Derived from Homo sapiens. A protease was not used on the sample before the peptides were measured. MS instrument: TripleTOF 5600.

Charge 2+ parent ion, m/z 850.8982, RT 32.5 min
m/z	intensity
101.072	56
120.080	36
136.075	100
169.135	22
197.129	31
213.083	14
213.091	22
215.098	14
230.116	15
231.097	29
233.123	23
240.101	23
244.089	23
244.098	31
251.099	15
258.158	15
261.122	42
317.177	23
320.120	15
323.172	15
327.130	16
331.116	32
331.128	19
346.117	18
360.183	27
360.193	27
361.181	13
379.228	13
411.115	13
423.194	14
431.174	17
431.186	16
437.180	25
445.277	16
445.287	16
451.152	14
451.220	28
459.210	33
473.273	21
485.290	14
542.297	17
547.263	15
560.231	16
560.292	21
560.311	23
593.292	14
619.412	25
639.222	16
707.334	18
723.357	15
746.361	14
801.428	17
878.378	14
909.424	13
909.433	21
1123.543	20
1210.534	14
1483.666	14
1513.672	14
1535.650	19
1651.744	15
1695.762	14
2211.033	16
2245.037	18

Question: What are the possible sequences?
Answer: YPVISYWVDSQDQT (99%)

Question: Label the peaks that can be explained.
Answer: 136.08 (imm(Y)), 230.12 (y2-H2O), 231.10 (y2-NH3), 233.12 (a2), 261.12 (b2), 346.12 (y3-NH3), 360.19 (b3), 437.18 (internal SYW), 445.28 (a4), 473.27 (b4), 542.30 (b5-H2O), 560.23 (y5-H2O), 560.31 (b5), 723.36 (b6), 909.43 (b7), 1123.54 (b9)

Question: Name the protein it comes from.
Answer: Semaphorin-4A (SEMA4A, Q9H3S1), residues 633 to 646.

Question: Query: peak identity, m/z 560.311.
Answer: The m/z 560.311 peak is b5, meaning the first 5 residues (YPVIS), charge 1+.

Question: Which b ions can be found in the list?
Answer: b2, b3, b4, b5, b6, b7 and b9.

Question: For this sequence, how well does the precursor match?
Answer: theoretical_mz=850.8938; error=+5.2 ppm.